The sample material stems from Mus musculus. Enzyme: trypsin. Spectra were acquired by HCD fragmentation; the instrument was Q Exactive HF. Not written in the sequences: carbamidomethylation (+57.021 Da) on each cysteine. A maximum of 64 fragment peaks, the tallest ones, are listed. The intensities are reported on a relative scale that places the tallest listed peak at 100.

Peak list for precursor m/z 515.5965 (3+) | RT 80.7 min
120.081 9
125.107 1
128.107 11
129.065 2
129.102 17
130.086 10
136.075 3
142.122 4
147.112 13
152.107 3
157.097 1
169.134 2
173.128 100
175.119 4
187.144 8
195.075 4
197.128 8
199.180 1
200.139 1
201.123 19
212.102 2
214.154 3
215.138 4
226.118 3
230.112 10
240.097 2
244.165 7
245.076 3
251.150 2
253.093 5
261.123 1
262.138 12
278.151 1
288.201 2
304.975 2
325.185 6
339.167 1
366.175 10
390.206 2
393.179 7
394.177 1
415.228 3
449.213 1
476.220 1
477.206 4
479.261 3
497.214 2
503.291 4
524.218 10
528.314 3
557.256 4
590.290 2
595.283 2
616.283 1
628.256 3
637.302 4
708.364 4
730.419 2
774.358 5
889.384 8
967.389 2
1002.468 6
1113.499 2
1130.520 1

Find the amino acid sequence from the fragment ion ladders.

Charge 3+ and m/z 515.5965 put the neutral mass of the precursor at 1543.768 Da.

Starting from water plus a proton (19.018), the y series reads from the C-terminus:
y1 147.112: +128.094 = K
y2 262.138: +115.026 = D
y3 393.179: +131.041 = M
y4 524.218: +131.039 = M
y5 637.302: +113.084 = L/I
y6 774.358: +137.056 = H
y7 889.384: +115.026 = D
y8 1002.468: +113.084 = L/I
y9 1130.520: +128.052 = Q
Going from the last y ion to the whole peptide (MH+): 414.25 = residues not identified by this step

So far the sequence reads <414.25>QLDHLMMDK, with masses in place of the unread parts. L = Leu or Ile.

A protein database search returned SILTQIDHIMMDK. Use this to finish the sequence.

414.25 = SILT (calculated 414.248)
Its calculated mass is 1543.774 Da, and the precursor gives 1543.768.

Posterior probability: 99%
Annotation: 129.102 -> y1-H2O+, 130.086 -> y1-NH3+, 147.112 -> y1+, 173.128 -> a2+, 187.144 -> internal LT-CO, 197.128 -> internal LT-H2O, 201.123 -> b2+, 212.102 -> internal TQ-H2O, 215.138 -> internal LT, 230.112 -> internal TQ, 251.150 -> internal HI, 253.093 -> internal DH, 262.138 -> y2+, 366.175 -> internal IDH, 393.179 -> y3+, 479.261 -> internal IDHI, 497.214 -> internal DHIM, 524.218 -> y4+, 557.256 -> y9-NH3++, 616.283 -> y10++, 637.302 -> y5+, 774.358 -> y6+, 889.384 -> y7+, 1002.468 -> y8+, 1113.499 -> y9-NH3+, 1130.520 -> y9+